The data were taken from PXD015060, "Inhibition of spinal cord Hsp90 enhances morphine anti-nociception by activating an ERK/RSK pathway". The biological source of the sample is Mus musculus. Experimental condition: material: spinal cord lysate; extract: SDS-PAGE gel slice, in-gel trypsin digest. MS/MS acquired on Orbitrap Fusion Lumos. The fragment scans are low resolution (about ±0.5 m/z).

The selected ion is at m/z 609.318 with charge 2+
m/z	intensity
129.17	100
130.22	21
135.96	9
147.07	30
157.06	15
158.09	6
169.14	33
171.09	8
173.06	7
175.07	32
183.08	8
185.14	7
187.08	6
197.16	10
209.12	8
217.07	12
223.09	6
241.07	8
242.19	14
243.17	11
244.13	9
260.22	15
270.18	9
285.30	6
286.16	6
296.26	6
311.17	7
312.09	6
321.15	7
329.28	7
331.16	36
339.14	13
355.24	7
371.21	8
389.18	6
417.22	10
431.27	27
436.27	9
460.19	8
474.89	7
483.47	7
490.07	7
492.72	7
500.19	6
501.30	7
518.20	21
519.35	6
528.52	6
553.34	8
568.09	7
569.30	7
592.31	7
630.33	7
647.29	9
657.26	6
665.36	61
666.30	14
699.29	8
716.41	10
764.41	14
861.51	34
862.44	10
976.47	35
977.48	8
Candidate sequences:
* [-17.0265]-QASSPVFTNKR	near certain
Mods: ammonia loss on the N-terminus
Elemental formula: C53H84N16O17
Bonds covered: 8 of 10
Organism: Mus musculus
Neutral mass: 1216.621 Da
Order taken from the database: Q1-A2, N9-K10
Interpreted peaks:
m/z 665.36: y5
m/z 861.51: y7
m/z 175.07: y1
m/z 431.27: y7^2
m/z 518.20: y4
m/z 157.06: y1-H2O
m/z 764.41: y6
m/z 666.30: y5+i
m/z 242.19: a3
m/z 339.14: b4-H2O
m/z 417.22: y3
m/z 862.44: y7+i
m/z 647.29: y5-H2O
m/z 270.18: b3
m/z 183.08: b2
m/z 553.34: b6
m/z 474.89: y8^2
m/z 501.30: y4-NH3
m/z 519.35: y4+i
m/z 500.19: y4-H2O
m/z 286.16: y2-NH3